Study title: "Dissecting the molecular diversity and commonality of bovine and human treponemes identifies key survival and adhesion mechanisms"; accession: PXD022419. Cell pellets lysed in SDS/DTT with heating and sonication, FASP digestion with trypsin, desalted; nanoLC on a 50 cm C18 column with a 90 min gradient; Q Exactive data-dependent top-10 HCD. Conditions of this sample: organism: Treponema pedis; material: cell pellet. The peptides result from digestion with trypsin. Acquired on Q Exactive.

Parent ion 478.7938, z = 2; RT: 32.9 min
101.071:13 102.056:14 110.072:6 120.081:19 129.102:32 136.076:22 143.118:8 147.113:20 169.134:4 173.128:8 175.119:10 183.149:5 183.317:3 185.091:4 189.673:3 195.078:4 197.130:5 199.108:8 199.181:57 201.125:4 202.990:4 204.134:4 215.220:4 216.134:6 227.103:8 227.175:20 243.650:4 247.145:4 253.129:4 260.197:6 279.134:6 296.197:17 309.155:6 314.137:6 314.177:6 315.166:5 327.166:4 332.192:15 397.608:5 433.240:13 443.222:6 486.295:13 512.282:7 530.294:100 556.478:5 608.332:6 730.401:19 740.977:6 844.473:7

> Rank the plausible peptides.
IISIPTQGK
Assignment confidence: near certain, 99%

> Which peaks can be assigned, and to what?
y5: 530.294
a2: 199.181
y1-H2O: 129.102
b2: 227.175
y1: 147.113
b3-H2O: 296.197
y3: 332.192
imm Q: 101.071
y4: 433.240
IS-CO internal: 173.128
PT internal: 199.108
y5-H2O: 512.282
PTQ-H2O internal: 309.155
y3-NH3: 315.166
PTQ internal: 327.166
y2: 204.134
IS internal: 201.125

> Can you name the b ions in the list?
b2.